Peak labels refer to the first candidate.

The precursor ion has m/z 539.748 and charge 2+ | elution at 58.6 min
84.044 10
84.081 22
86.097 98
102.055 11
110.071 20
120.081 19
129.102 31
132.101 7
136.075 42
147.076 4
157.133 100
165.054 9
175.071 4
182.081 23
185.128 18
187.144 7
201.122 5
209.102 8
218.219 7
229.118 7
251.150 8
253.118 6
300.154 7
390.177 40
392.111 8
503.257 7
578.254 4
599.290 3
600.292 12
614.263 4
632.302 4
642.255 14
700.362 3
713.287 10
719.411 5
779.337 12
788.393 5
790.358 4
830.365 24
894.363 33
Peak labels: 84.044: imm(E-18), 86.097: imm(L/I), 102.055: imm(E), 110.071: imm(H), 136.075: imm(Y), 157.133: a2, 182.081: y1, 185.128: b2, 201.122: internal LD-28, 209.102: internal HA, 229.118: internal LD, 251.150: internal IH, 253.118: y2, 300.154: b3, 390.177: y3, 392.111: internal DM[Oxidation]E, 503.257: y4, 632.302: y5, 779.337: y6, 830.365: y7-64, 894.363: y7
Candidates:
- ALDM[Oxidation]EIHAY, 0.99
Modifications: oxidation on M4
Theoretical neutral mass: 1077.4801 Da
Matched intensity: 74%
Protein's organism: Homo sapiens
Observed mass: 1077.481 Da
Order not fixed by the main ion series: A1-L2

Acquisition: This sample is of Homo sapiens origin. The sample: extract: MHC class I immunoprecipitated peptides. No protease digestion was performed before the peptides were measured. The measurements were made on orbitrap.